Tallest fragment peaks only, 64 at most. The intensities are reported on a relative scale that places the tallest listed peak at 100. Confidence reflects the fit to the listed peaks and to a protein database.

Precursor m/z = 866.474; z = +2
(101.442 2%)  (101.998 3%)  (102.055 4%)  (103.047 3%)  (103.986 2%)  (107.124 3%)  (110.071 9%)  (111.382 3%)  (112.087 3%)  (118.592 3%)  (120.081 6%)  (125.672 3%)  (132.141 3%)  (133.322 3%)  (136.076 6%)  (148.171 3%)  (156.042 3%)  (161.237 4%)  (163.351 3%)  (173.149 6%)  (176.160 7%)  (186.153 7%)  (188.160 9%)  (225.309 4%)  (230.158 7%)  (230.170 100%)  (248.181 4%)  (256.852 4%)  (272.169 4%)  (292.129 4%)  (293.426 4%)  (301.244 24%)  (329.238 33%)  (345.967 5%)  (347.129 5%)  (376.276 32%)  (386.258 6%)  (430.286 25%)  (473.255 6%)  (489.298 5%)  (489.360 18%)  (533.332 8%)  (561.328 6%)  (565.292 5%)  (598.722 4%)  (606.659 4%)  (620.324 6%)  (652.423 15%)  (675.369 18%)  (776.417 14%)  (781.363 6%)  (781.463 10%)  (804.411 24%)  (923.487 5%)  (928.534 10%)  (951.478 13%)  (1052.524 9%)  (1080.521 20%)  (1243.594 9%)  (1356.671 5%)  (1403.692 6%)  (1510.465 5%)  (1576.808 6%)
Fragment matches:
230.170 cleaved tag
329.238 b1
376.276 y1
430.286 b2
804.411 b5
301.244 a1
1080.521 b7
489.360 y2
675.369 b4
652.423 y3
776.417 a5
951.478 b6
781.463 y4
928.534 y5
1052.524 a7
1243.594 b8
533.332 a3
120.081 imm(F)
136.076 imm(Y)
561.328 b3
923.487 a6
1356.671 b9
102.055 imm(E)
Hits:
1. [+229.1629]-VTMNEFEYLK[+229.1629] | 99%
Elemental formula: C74[13C]8H128N14[15N]2O22S
Cleavages seen: 9 of 9
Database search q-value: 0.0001
Organism: Homo sapiens
Neutral mass: 1730.933 Da
Order not shown by the fragments: none

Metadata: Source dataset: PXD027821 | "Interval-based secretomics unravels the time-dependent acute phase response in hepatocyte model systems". Material from Homo sapiens was analysed. Sample conditions: material: secretome (cell culture supernatant). Digestion of the proteins employed trypsin. The data come from Q Exactive.